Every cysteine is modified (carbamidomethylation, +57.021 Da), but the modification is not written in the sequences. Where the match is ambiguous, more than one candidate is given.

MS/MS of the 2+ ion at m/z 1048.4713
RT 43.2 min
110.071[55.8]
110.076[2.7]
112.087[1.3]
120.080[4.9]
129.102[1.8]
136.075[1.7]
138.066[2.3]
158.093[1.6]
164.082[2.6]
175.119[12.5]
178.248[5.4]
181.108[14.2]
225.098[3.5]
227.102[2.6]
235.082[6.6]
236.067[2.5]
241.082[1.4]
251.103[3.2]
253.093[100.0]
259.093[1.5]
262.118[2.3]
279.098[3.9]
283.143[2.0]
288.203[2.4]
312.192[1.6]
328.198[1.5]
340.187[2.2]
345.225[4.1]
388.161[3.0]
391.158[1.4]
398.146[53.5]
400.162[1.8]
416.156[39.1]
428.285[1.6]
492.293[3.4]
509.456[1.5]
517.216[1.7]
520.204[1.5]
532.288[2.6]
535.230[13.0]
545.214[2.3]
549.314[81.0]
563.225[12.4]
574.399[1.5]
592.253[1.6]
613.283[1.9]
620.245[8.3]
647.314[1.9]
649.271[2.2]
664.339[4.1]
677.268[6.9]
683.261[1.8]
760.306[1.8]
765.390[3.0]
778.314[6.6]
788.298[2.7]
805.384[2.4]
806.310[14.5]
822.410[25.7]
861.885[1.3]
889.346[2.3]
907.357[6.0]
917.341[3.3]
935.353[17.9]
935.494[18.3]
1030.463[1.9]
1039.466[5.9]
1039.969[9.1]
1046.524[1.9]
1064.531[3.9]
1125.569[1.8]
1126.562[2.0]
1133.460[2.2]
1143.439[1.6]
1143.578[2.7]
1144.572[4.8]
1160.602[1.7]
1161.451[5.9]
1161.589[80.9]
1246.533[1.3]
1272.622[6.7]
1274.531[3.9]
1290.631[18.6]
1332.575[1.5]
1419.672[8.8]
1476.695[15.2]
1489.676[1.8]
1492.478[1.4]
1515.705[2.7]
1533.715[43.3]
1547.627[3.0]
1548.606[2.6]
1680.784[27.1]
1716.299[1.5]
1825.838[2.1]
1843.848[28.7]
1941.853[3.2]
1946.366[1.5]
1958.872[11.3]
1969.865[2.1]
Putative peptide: HDYFGGEEPEIGTN[+0.9840]GFGLR, 99%
PTMs: deamidation on N14
Formula: C93H130N24O32
Calculated monoisotopic mass: 2094.9283 Da
Precursor mass error: -0.1 ppm
Share of listed intensity explained: 92%
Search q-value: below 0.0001
Residues the ladder does not order: none
Assignments: 110.071: imm(H), 112.087: imm(R-NH3), 120.080: imm(F), 136.075: imm(Y), 158.093: y(1)-NH3, 175.119: y(1), 225.098: a(2), 227.102: int EP, 235.082: b(2)-H2O, 241.082: int EE-H2O, 251.103: int DY-CO, 253.093: b(2), 259.093: int EE, 262.118: int FGG, 279.098: int DY, 288.203: y(2), 328.198: y(3)-NH3, 340.187: int PEI, 345.225: y(3), 388.161: a(3), 391.158: int FGGE, 398.146: b(3)-H2O, 416.156: b(3), 492.293: y(4), 532.288: y(5)-NH3, 535.230: a(4), 545.214: b(4)-H2O, 549.314: y(5), 563.225: b(4), 592.253: a(5), 613.283: int PEIGTN[+0.9840], 620.245: b(5), 647.314: y(6)-NH3, 649.271: a(6), 664.339: y(6), 677.268: b(6), 765.390: y(7), 778.314: a(7), 788.298: b(7)-H2O, 805.384: y(8)-NH3, 806.310: b(7), 822.410: y(8), 907.357: a(8), 917.341: b(8)-H2O, 935.353: b(8), 935.494: y(9), 1039.466: parent-H2O++, 1039.969: parent-H2O++ isotope, 1046.524: y(10)-H2O, 1064.531: y(10), 1133.460: a(10), 1143.439: b(10)-H2O, 1143.578: y(11)-H2O, 1144.572: y(11)-NH3, 1161.451: b(10), 1161.589: y(11), 1246.533: a(11), 1272.622: y(12)-H2O, 1274.531: b(11), 1290.631: y(12), 1419.672: y(13), 1476.695: y(14), 1515.705: y(15)-H2O, 1533.715: y(15), 1547.627: b(14), 1680.784: y(16), 1825.838: y(17)-H2O, 1843.848: y(17), 1941.853: y(18)-NH3, 1958.872: y(18)

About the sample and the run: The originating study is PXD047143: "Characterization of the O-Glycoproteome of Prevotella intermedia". Sample: Prevotella intermedia ATCC 25611 = DSM 20706. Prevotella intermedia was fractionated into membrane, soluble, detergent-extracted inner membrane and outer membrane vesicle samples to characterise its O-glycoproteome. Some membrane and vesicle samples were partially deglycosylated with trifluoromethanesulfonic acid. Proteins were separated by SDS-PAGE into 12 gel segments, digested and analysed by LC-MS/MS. Sample details: strain: ATCC 25611. For digestion, trypsin was used. Instrument of acquisition: Orbitrap Fusion Lumos.